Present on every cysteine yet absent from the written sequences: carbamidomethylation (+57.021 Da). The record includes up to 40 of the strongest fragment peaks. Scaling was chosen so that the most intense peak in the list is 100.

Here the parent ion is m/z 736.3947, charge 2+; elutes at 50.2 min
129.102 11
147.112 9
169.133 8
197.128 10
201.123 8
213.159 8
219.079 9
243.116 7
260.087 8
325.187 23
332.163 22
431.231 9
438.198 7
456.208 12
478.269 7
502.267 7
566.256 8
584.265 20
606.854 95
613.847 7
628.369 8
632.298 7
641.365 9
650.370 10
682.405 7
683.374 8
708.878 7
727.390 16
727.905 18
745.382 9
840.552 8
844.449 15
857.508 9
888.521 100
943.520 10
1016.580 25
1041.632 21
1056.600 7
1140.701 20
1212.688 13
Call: DGSPVQPSLLSLMK (confidence 0.90)
PTMs: none | Calculated monoisotopic mass: 1470.7752 Da | Bonds covered: 6 of 13 | Precursor neutral mass: 1470.775 Da | Order not fixed by the main ion series: D1-G2, P4-V5, P7-L10, S11-M13
Ions assigned: 129.10 [y1-H2O], 147.11 [y1], 169.13 [internal-PV-CO], 197.13 [internal-PV], 201.12 [internal-SL], 260.09 [b3], 325.19 [internal-PVQ], 332.16 [internal-SLM], 438.20 [b5-H2O], 456.21 [b5], 478.27 [y4], 566.26 [b6-H2O], 584.27 [b6], 606.85 [y11++], 641.37 [y12-H2O++], 650.37 [y12++], 727.39 [prec-H2O++], 888.52 [y8], 1016.58 [y9]

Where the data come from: Recorded for this sample: run type: standard. Dissociation method: HCD. Origin: chemical peptide synthesis.